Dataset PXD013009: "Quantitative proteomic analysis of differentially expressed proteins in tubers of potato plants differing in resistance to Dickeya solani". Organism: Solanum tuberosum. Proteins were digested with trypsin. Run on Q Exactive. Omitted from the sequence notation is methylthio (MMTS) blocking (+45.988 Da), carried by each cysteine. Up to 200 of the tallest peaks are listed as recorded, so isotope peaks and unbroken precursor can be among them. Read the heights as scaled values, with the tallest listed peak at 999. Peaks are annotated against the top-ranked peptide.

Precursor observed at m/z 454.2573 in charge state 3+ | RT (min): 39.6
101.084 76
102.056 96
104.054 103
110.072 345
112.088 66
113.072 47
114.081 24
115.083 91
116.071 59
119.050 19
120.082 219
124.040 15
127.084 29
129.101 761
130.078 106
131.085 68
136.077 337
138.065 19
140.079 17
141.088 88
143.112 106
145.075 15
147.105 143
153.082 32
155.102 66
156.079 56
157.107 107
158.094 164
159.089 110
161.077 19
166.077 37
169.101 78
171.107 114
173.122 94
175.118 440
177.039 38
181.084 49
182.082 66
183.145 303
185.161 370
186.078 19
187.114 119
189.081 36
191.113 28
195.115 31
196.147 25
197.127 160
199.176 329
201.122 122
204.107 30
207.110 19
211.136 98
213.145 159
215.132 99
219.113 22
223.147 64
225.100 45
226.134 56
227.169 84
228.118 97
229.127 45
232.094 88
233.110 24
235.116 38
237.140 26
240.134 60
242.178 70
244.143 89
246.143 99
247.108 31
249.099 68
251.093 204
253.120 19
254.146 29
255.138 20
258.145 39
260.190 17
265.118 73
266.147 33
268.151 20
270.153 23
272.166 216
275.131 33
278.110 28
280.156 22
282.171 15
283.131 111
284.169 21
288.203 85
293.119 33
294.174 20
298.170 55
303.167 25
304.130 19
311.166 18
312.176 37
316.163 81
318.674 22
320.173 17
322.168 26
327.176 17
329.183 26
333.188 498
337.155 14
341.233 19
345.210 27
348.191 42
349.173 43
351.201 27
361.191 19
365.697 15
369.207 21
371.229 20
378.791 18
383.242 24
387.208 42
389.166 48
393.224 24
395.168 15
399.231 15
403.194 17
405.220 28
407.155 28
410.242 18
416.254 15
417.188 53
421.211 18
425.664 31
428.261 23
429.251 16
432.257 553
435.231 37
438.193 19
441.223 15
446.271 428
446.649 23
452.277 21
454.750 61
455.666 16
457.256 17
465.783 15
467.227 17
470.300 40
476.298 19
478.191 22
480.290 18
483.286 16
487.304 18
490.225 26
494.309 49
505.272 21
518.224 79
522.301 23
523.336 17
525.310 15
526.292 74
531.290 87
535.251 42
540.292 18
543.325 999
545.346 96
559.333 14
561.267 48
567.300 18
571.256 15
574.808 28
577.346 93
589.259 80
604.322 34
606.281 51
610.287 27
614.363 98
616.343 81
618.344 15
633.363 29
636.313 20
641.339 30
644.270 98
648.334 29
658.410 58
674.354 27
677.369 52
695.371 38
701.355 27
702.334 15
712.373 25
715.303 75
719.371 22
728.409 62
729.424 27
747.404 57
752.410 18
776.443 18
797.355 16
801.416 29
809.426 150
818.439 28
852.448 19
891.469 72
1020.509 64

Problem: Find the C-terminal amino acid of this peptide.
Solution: Arginine, symbol R.

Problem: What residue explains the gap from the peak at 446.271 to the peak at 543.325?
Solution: The two peaks differ by 97.054; this matches proline (P), residue mass 97.053.

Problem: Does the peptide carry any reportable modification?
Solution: Negative.

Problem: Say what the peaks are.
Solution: 175.12 -> y1 +R; 333.19 -> y3 +SA; 446.27 -> y4 +I; 543.33 -> y5 +P; 272.17 -> y5^2; 614.36 -> y6 +A; 728.41 -> y7 +N; 891.47 -> y8 +Y; 1020.51 -> y9 +E; 574.81 -> y10^2 +K; 470.30 -> b4; 633.36 -> b5 +Y; 747.40 -> b6 +N; 818.44 -> b7 +A; 157.11 -> y1-H2O; 158.09 -> y1-NH3; 229.13 -> y2-NH3; 316.16 -> y3-NH3; 428.26 -> y4-H2O; 429.25 -> y4-NH3; 525.31 -> y5-H2O; 526.29 -> y5-NH3; 616.34 -> b5-NH3; 365.70 -> b6-NH3^2; 801.42 -> b7-NH3; 371.23 -> int. LKE; 407.16 -> int. EYN; 421.21 -> int. KEY; 478.19 -> int. EYNA; 535.25 -> int. KEYN; 102.06 -> E immonium; 112.09 -> R-NH3 immonium; 136.08 -> Y immonium

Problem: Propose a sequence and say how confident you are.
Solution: VLKEYNAPISAR (very strong)

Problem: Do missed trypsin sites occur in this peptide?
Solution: Yes; the enzyme missed 1, after K3.